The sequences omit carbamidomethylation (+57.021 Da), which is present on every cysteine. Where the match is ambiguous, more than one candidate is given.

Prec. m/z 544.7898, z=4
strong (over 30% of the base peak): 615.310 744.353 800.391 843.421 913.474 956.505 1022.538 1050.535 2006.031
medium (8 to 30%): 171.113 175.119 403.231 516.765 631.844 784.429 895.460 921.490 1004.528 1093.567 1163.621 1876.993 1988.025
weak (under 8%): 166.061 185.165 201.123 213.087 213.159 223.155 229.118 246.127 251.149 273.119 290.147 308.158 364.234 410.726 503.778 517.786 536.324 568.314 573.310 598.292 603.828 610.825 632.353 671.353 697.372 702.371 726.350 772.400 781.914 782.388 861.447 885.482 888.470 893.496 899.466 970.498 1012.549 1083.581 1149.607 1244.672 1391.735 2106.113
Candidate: AVETINRGEIHIVEPDLDR
Est. probability: 0.99
Elemental formula: C93H154N28O32
Error: +0.8 ppm
Matched intensity: 54%
Bonds covered: 14 of 18
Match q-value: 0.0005
Order taken from the database: I5-R7, G8-E9, P15-D16
Peak annotations: b2 = 171.113 | y1 = 175.119 | IV-28 internal = 185.165 | VE-28 internal = 201.123 | PD internal = 213.087 | IV internal = 213.159 | IH-28 internal = 223.155 | VE internal = 229.118 | IH internal = 251.149 | y2-17 = 273.119 | y2 = 290.147 | y5^2 = 308.158 | IHI internal = 364.234 | y3 = 403.231 | y10^2 = 603.828 | b11^2 = 610.825 | y5 = 615.310 | y18^3 = 702.371 | y6-18 = 726.350 | y6 = 744.353 | b7 = 784.429 | y7 = 843.421 | y15^2 = 888.470 | y8 = 956.505 | b9 = 970.498 | b10 = 1083.581 | y9 = 1093.567 | y16 = 1876.993 | y17-18 = 1988.025 | y17 = 2006.031

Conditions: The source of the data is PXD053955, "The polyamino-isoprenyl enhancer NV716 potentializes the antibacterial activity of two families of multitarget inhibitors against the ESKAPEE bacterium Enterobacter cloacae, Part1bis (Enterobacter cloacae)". The sample material stems from Enterobacter cloacae. Conditions of this sample: strain: ATCC 23355; material: cell lysate; extract: streptavidin enrichment of click-labelled proteins. Proteins were digested with trypsin. These spectra were measured on Q Exactive Plus. The software merged each recognised isotope cluster into one peak at charge 1.